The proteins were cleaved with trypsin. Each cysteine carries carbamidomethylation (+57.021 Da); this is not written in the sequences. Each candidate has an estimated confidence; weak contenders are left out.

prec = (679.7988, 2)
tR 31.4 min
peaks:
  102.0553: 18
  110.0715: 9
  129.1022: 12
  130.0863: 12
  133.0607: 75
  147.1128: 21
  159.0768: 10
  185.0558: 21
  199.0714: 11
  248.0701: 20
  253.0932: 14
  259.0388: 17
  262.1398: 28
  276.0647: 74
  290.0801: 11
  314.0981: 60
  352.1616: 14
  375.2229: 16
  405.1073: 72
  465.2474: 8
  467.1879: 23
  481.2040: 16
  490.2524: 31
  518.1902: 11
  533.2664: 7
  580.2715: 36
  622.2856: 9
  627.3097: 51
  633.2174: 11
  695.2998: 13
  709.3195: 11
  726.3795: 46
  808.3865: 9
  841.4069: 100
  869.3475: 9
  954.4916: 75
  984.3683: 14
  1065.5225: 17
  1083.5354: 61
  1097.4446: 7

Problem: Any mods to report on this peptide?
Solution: No, nothing to report.

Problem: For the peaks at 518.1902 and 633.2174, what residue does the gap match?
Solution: The match is aspartate (D): gap 115.0272, residue mass 115.0269.

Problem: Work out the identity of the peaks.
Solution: immonium E = 102.0553, immonium H = 110.0715, y(1)-H2O = 129.1022, y(1)-NH3 = 130.0863, y(1) = 147.1128, a(2) = 248.0701, int HD = 253.0932, y(2) = 262.1398, b(2) = 276.0647, int CE = 290.0801, int DVH = 352.1616, y(3) = 375.2229, b(3) = 405.1073, int IDVH = 465.2474, int DVHD = 467.1879, int HDID = 481.2040, y(4) = 490.2524, b(4) = 518.1902, y(9)-H2O^2 = 533.2664, y(10)^2 = 622.2856, y(5) = 627.3097, b(5) = 633.2174, y(6) = 726.3795, y(7) = 841.4069, b(7) = 869.3475, y(8) = 954.4916, b(8) = 984.3683, y(9)-H2O = 1065.5225, y(9) = 1083.5354, b(9) = 1097.4446

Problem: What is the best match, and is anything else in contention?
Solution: DCEIDVHDIDK
Certainty: very high

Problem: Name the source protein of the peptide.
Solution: Probable endonuclease LCL3 (SMACR_05033, A0A8S9A2R0), residues 547 to 557.

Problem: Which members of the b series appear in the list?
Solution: b2, b3, b4, b5, b7, b8 and b9.

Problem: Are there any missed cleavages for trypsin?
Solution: The peptide contains none.